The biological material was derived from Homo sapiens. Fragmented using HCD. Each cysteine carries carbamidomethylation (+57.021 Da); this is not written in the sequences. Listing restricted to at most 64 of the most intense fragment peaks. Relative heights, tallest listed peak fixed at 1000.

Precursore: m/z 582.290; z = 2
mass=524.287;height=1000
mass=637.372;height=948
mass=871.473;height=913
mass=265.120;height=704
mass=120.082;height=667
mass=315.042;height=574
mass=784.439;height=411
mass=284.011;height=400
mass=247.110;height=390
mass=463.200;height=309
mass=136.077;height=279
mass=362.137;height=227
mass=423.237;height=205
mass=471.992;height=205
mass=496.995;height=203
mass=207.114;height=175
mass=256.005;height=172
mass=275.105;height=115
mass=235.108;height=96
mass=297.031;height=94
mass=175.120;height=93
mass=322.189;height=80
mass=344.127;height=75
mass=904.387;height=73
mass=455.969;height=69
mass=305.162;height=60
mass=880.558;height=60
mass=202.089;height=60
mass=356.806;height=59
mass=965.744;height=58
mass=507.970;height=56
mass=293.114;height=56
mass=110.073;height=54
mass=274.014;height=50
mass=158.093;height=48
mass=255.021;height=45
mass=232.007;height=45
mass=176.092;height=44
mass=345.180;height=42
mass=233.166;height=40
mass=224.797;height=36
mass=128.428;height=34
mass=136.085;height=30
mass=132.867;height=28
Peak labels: {"y1": 175.120, "y2": 322.189, "y3": 423.237, "y4": 524.287, "y5": 637.372, "y6": 784.439, "y7": 871.473, "b2": 293.114, "y1-NH3": 158.093, "y2-NH3": 305.162, "b2-H2O": 275.105, "b3-H2O": 362.137, "a2": 265.120, "internal-SF-CO": 207.114, "internal-SF": 235.108, "imm F": 120.082, "imm Y": 136.077}
Ranking:
1. EYSFLTTFR: 0.90
Mods: none
Chemical formula: C55H78N12O16
Calculated monoisotopic mass: 1162.5659 Da
Matched intensity: 65%
Bonds covered: 7 of 8
Species: Homo sapiens
Precursor neutral mass: 1162.565 Da
Residues the ladder does not order: E1-Y2